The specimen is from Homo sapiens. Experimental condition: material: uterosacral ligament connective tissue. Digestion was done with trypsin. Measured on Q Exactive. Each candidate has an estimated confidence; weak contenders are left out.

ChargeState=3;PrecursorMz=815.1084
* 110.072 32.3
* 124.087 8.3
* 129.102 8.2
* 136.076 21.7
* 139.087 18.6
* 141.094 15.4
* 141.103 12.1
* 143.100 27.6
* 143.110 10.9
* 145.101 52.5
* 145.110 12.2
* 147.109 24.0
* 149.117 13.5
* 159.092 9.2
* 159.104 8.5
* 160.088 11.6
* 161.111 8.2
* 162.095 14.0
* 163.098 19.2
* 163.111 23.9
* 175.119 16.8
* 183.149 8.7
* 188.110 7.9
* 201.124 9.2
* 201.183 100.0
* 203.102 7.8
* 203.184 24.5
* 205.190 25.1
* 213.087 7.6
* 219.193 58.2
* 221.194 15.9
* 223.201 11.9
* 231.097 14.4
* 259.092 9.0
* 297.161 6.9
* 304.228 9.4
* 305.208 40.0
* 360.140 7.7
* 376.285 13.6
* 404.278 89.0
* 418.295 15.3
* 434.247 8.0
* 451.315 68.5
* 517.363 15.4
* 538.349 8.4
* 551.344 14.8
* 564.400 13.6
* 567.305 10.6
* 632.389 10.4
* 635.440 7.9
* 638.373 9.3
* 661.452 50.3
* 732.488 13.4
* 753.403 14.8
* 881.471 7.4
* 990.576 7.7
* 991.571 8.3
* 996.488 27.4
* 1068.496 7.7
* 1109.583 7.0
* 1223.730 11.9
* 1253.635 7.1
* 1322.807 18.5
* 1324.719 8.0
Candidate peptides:
  (itraq8)-VFSN(deam)GADLSGVTEEAPLK(itraq8): 99%
Modified residues: an iTRAQ 8-plex tag on the N-terminus, deamidation on N4 and an iTRAQ 8-plex tag on K18
Chemical formula: C94[13C]14H175N25[15N]2O36
Bonds covered: 13 of 17
Ion assignments:
* 110.072 32.3 = ?
* 124.087 8.3 = ?
* 129.102 8.2 = ?
* 136.076 21.7 = ?
* 139.087 18.6 = ?
* 141.094 15.4 = ?
* 141.103 12.1 = ?
* 143.100 27.6 = ?
* 143.110 10.9 = ?
* 145.101 52.5 = ?
* 145.110 12.2 = ?
* 147.109 24.0 = ?
* 149.117 13.5 = ?
* 159.092 9.2 = ?
* 159.104 8.5 = ?
* 160.088 11.6 = ?
* 161.111 8.2 = ?
* 162.095 14.0 = ?
* 163.098 19.2 = ?
* 163.111 23.9 = ?
* 175.119 16.8 = ?
* 183.149 8.7 = ?
* 188.110 7.9 = ?
* 201.124 9.2 = ?
* 201.183 100.0 = ?
* 203.102 7.8 = ?
* 203.184 24.5 = ?
* 205.190 25.1 = ?
* 213.087 7.6 = ?
* 219.193 58.2 = ?
* 221.194 15.9 = ?
* 223.201 11.9 = ?
* 231.097 14.4 = ?
* 259.092 9.0 = ?
* 297.161 6.9 = ?
* 304.228 9.4 = ?
* 305.208 40.0 = cleaved tag
* 360.140 7.7 = internal-TEE
* 376.285 13.6 = a1
* 404.278 89.0 = b1
* 418.295 15.3 = ?
* 434.247 8.0 = ?
* 451.315 68.5 = y1
* 517.363 15.4 = ?
* 538.349 8.4 = ?
* 551.344 14.8 = b2
* 564.400 13.6 = y2
* 567.305 10.6 = ?
* 632.389 10.4 = ?
* 635.440 7.9 = ?
* 638.373 9.3 = b3
* 661.452 50.3 = y3
* 732.488 13.4 = y4
* 753.403 14.8 = b4
* 881.471 7.4 = b6
* 990.576 7.7 = y6
* 991.571 8.3 = y6 iso1
* 996.488 27.4 = b7
* 1068.496 7.7 = ?
* 1109.583 7.0 = b8
* 1223.730 11.9 = ?
* 1253.635 7.1 = b10
* 1322.807 18.5 = ?
* 1324.719 8.0 = ?